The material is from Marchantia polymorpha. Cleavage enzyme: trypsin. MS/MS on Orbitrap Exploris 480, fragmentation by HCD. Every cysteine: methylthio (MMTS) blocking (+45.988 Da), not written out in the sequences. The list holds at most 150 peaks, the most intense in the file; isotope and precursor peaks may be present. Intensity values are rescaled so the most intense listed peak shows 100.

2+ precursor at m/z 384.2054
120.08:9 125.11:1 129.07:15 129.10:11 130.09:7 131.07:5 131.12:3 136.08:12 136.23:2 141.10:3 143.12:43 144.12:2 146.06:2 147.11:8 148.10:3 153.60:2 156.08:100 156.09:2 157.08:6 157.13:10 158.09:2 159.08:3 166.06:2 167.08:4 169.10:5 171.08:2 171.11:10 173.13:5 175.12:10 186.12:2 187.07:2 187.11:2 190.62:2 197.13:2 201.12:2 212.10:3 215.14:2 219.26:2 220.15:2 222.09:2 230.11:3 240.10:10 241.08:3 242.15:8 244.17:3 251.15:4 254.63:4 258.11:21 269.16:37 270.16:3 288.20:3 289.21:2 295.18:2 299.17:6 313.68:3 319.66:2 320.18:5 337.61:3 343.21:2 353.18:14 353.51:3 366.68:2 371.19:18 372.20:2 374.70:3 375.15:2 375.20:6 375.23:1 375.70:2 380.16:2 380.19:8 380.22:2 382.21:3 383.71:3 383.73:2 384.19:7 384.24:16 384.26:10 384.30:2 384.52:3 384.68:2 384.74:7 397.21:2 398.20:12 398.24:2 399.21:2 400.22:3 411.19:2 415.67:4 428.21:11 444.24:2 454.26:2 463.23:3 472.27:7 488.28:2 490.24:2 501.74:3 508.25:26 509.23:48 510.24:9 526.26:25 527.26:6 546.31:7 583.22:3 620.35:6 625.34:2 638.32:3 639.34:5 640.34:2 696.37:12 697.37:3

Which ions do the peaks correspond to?
- y1, 156.08
- y2, 269.16
- y3, 398.20
- y4, 526.26
- y5, 639.34
- y5^2, 320.18
- y6, 696.37
- b2, 129.07
- b3, 242.15
- y2-18, 251.15
- y3-18, 380.19
- y4-18, 508.25
- y4-17, 509.23
- y4-18^2, 254.63
- b4-17, 353.18
- prec-18^2, 375.20
- internal GI-28, 143.12
- internal GI, 171.11
- internal QE-28, 230.11
- internal QE-18, 240.10
- internal QE, 258.11
- internal GIQ, 299.17
- internal IQE, 371.19
- internal GIQE, 428.21
- internal GI-28+i, 144.12
- y1+i, 157.08
- y2+i, 270.16
- internal IQE+i, 372.20
- prec-18^2+i, 375.70
- y3+i, 399.21
- y4-17+i, 510.24
- y4+i, 527.26
- y5+i, 640.34
- y6+i, 697.37

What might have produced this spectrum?
AGIQEIH
Assignment confidence: high, 99%

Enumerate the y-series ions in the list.
y1, y2, y3, y4, y5 and y6.

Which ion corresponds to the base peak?
m/z 156.08 is assigned as y1, that is, the last residue (H), charge 1+.

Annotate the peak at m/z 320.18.
At m/z 320.18: y5^2, corresponding to the last 5 residues (IQEIH), charge 2+.

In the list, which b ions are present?
b2 and b3.